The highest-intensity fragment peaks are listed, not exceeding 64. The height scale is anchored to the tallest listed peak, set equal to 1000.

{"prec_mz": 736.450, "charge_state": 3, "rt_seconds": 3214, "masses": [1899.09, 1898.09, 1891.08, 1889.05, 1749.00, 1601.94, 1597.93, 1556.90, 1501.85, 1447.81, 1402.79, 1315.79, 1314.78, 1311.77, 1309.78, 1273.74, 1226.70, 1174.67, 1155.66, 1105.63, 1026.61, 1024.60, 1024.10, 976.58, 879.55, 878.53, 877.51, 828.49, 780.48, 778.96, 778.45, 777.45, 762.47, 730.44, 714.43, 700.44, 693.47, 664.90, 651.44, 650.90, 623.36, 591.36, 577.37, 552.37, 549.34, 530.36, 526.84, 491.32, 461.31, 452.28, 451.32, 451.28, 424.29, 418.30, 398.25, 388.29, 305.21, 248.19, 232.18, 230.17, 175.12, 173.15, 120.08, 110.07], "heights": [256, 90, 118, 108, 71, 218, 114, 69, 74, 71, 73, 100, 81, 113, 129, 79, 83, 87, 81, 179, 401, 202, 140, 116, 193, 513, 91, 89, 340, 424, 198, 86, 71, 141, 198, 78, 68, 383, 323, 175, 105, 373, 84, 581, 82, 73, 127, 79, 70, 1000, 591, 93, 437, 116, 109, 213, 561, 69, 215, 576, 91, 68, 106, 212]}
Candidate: [TMTpro]-FPK[TMTpro]AEFVEVTK[TMTpro] (confident, 99%)
Modifications: a TMTpro tag on the N-terminus, a TMTpro tag on K3 and a TMTpro tag on K11
Explained intensity: 61%
Cleavages seen: 10 of 10
Species: Bos taurus
Neutral mass: 2206.328 Da
Fragment annotation: 120.08 [imm F], 305.21 [intact tag], 424.29 [a(1)], 451.32 [y(1)], 452.28 [b(1)], 491.32 [b(3)++], 526.84 [b(4)++], 530.36 [internal PK[TMTpro]], 549.34 [b(2)], 552.37 [y(2)], 591.36 [b(5)++], 651.44 [y(3)], 664.90 [b(6)++], 714.43 [b(7)++], 730.44 [precursor-H2O+++], 762.47 [y(4)-H2O], 778.96 [b(8)++], 780.48 [y(4)], 828.49 [b(9)++], 877.51 [internal PK[TMTpro]AEF], 878.53 [y(10)++], 879.55 [y(5)], 976.58 [internal PK[TMTpro]AEFV], 1026.61 [y(6)], 1155.66 [y(7)], 1226.70 [y(8)], 1311.77 [b(6)-NH3], 1556.90 [b(8)]

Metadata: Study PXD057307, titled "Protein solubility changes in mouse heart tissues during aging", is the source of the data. Material from Mus musculus was analysed. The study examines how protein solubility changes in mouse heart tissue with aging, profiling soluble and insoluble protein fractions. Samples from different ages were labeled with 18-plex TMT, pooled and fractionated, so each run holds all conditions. Sample conditions: material: heart tissue; fraction: 31. The proteins were cleaved with trypsin. Mass spectrometer: Q Exactive HF. Fragmentation method: HCD.